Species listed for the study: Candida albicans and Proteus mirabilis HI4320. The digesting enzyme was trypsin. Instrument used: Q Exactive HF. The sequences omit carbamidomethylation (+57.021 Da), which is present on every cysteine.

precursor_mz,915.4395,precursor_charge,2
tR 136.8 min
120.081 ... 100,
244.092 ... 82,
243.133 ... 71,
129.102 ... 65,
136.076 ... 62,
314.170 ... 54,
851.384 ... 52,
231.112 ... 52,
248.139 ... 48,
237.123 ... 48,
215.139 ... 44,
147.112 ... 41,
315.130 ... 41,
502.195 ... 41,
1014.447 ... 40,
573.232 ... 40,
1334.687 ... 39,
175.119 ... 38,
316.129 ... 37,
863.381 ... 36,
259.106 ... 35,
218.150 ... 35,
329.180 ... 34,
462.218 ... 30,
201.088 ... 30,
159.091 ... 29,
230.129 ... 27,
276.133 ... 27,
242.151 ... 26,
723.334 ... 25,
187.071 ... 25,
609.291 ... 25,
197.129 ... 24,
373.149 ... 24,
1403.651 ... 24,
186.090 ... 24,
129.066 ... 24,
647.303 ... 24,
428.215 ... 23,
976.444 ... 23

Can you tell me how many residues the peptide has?
Peptide length = 17 residues.

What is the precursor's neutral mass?
Multiplying (m/z − 1.00728) by 2 gives a neutral mass of 1828.864 Da.

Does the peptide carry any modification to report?
No, there is none to report.

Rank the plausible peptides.
QFGGEALLYGANFDEAK
Reliability: firm
Runners-up: -

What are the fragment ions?
immonium F (120.08) | internal GGE (244.09) | y1-H2O (129.10) | immonium Y (136.08) | internal EAL (314.17) | y8 (851.38) | a2 (248.14) | y1 (147.11) | internal GGEA (315.13) | b5-NH3 (502.20) | y9 (1014.45) | b6-NH3 (573.23) | b3-NH3 (316.13) | b2-NH3 (259.11) | y2 (218.15) | y3-H2O (329.18) | y4 (462.22) | internal EA (201.09) | b2 (276.13) | y6 (723.33) | internal GE (187.07) | y5 (609.29) | b4-NH3 (373.15) | internal GA (129.07)